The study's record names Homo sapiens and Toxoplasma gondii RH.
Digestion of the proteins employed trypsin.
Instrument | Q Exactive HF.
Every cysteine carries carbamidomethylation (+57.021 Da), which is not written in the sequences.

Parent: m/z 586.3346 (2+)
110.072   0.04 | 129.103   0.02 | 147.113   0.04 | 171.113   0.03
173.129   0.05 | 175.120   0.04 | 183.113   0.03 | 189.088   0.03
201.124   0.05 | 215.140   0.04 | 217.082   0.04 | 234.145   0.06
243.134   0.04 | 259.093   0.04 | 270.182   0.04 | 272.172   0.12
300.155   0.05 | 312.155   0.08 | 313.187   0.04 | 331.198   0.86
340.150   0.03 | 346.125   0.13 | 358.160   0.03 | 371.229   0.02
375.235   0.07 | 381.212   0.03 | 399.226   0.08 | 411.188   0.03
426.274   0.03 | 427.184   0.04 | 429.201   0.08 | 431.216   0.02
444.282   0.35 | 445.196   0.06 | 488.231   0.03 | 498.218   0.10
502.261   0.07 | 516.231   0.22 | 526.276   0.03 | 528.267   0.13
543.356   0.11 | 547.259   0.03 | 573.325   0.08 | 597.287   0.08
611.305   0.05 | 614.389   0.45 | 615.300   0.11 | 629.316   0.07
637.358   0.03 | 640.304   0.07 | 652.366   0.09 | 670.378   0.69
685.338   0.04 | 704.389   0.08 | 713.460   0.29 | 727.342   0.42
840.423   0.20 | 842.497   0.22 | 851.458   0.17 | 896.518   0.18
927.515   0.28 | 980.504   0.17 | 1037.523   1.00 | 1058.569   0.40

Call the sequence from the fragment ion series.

For the precursor at m/z 586.3346 in charge state 2+, the neutral mass is 1170.655 Da.

From the C-terminus, the y series, with water plus one proton (19.018) as its origin:
y1 147.113: +128.095 = K
y2 234.145: +87.032 = S
y3 331.198: +97.053 = P
y4 444.282: +113.084 = L/I
y5 543.356: +99.074 = V
y6 614.389: +71.033 = A
y7 713.460: +99.071 = V
y8 842.497: +129.037 = E
y10 1058.569: +216.072 = a gap that may be D + T, or E + S (this step gives no order)
End of the y ladder to MH+: 113.09 = L/I

The b-ion series, read from the N-terminus, with a start of 1.007 (one proton):
b2 201.124: +200.117 = a gap that may be L/I + S, or T + V (this step gives no order)
b(n) 629.316: +428.192 = an unresolved gap

From b 201.124, y 1058.569 and the neutral mass: 87.02 = S
From b 201.124, y 842.497 and the neutral mass: 129.05 = E

The match is the peptide ISEEVAVIPSK. Its calculated mass is 1170.650 Da. Caveat: nothing in these steps tells L from I.

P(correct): 99%
Fragment annotation: 147.113: y1, 234.145: y2, 331.198: y3, 444.282: y4, 543.356: y5, 614.389: y6, 713.460: y7, 842.497: y8, 1058.569: y10, 201.124: b2, 629.316: b6, 129.103: y1-H2O, 313.187: y3-H2O, 426.274: y4-H2O, 183.113: b2-H2O, 312.155: b3-H2O, 611.305: b6-H2O, 173.129: a2, 270.182: int(VAV), 340.150: int(EEV-H2O), 346.125: int(SEE), 358.160: int(EEV), 399.226: int(EVAV), 429.201: int(EEVA), 445.196: int(SEEV)
Likely also present: LEGSLPPSLEK (2+), giving 243.134: b2, 300.155: b3, 573.325: y5, 670.378: y6, 927.515: y9